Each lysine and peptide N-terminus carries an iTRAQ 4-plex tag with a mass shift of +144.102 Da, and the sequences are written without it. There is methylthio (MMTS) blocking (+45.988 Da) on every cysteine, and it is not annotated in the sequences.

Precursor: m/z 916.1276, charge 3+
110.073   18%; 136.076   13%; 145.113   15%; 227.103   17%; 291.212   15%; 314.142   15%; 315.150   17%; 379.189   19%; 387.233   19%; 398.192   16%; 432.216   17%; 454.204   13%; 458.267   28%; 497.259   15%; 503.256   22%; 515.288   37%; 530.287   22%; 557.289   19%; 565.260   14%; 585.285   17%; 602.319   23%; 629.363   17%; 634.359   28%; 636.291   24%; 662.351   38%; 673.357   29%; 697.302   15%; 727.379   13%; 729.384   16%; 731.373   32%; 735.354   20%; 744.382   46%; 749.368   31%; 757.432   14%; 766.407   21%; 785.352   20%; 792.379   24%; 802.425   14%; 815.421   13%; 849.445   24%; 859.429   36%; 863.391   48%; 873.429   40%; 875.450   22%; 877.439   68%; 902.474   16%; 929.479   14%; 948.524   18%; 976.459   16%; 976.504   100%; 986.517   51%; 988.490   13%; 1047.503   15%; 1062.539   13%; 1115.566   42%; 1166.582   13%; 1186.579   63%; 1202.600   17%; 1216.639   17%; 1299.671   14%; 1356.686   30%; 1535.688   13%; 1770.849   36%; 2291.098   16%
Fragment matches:
b2	387.233
y3	432.216
b3	458.267
y4	503.256
b4	515.288
y11-NH3^2+	585.285
y5	602.319
a5	634.359
b5	662.351
y6	673.357
y7-NH3	727.379
y14^2+	729.384
b6-H2O	731.373
y7	744.382
a7	849.445
b7-H2O	859.429
y8	873.429
b7	877.439
b8	976.504
y9	986.517
y10	1115.566
y11	1186.579
b10	1202.600
y12	1299.671
y13	1356.686
y17	1770.849
Match: IEAGFSQVPESTGIAEIEAAVAQER 99%
Formula: C116[13C]3H192N31[15N]O42
Calculated mass: 2745.3943 Da
Protein: Antitoxin (DN052_12535, A0A2W1KMD0)
Measured neutral mass: 2745.361 Da
Residues whose order the peaks leave open: I1-E2, S6-Q7, P9-E10, Q23-R25

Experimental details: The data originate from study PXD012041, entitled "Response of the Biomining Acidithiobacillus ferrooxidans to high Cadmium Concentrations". Sample source (organism): Acidithiobacillus ferrooxidans ATCC 53993. Sample conditions: strain: ATCC 53993; material: cells; itraq mix: control (114), adapted to 100 mM CdSO4 (115), 60 min shock in 75 mM CdSO4 (116). Protease: trypsin. The mass spectrometer was TripleTOF 5600.